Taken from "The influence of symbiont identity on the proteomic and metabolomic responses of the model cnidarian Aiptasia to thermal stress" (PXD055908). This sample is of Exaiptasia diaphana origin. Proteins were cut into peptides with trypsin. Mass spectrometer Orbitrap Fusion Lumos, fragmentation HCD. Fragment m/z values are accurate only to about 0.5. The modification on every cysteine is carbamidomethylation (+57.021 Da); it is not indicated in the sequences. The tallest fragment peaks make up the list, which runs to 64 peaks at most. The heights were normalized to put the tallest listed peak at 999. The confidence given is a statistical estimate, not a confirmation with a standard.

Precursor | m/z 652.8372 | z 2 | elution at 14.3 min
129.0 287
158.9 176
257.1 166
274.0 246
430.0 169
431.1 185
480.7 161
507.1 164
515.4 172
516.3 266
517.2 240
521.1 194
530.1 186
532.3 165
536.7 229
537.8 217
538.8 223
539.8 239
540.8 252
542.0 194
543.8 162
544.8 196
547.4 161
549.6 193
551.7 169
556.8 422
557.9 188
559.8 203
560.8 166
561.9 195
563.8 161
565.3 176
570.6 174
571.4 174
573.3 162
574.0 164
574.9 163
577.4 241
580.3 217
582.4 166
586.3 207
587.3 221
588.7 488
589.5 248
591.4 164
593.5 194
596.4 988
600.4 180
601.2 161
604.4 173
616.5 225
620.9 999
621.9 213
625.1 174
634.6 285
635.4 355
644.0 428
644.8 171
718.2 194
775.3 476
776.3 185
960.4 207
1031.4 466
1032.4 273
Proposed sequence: ICAGKGPGTSGATK
Confidence in the match: 0.99
Could also be: nothing close
PTMs: only the fixed ones; Error: +3.4 ppm; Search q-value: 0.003; From protein: Uncharacterized protein (A0A913XLW4); Position in protein: 98-111; Protein's organism: Exaiptasia diaphana; Neutral mass: 1303.660 Da; Residues the ladder does not order: G4-K5, G8-K14
Identified fragments:
y1-H2O 129.0
b2 274.0
y11 2+ 480.7
y12 2+ 516.3
b5 530.1
b6 587.3
y13 2+ 596.4
y7 620.9
y7 iso1 621.9
precursor-H2O 2+ 644.0
y8 718.2
y9 775.3
y9 iso1 776.3
y11 960.4
y12 1031.4
y12 iso1 1032.4